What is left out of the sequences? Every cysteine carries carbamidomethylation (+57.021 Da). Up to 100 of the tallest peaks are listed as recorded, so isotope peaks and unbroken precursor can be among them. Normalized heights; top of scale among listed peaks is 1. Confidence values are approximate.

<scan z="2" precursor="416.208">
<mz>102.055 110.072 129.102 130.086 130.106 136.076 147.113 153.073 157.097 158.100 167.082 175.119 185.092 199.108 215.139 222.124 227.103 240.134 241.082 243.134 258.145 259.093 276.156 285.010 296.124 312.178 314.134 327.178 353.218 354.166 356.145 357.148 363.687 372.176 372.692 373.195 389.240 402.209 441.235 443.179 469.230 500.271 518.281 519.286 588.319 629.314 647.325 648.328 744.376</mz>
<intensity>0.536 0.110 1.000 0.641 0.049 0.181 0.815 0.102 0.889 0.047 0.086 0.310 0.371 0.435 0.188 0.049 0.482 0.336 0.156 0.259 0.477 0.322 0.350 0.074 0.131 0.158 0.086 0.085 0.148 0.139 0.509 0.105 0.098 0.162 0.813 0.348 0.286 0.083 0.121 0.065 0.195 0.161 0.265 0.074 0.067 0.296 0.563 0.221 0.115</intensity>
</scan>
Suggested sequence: SPEELEK [about even] / SPEEIEK [about even]
Neutral mass: 830.401 Da
Fragment annotation, assuming the first:
ion	m/z
y_1	147.113
y_2	276.156
y_3	389.240
y_4	518.281
y_5	647.325
y_6	744.376
y_6++	372.692
b_2	185.092
b_3	314.134
b_4	443.179
y_1-H2O	129.102
y_1-NH3	130.086
y_2-H2O	258.145
y_4-H2O	500.271
y_5-H2O	629.314
y_6-H2O++	363.687
b_2-H2O	167.082
b_3-H2O	296.124
a_2	157.097
PE-CO internal	199.108
EL-CO internal	215.139
PE internal	227.103
EE-H2O internal	241.082
EL internal	243.134
EE internal	259.093
EEL-H2O internal	354.166
PEE internal	356.145
EEL internal	372.176
PEEL internal	469.230
imm. E	102.055
y_1-H2O iso1	130.106
a_2 iso1	158.100
PEE internal iso1	357.148
y_6++ iso1	373.195
y_4 iso1	519.286
y_5 iso1	648.328

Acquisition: Material from Rattus norvegicus was analysed. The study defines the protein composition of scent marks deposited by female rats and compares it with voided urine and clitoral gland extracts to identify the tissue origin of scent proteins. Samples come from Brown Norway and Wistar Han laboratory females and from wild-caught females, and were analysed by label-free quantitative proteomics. Digestion protease: trypsin.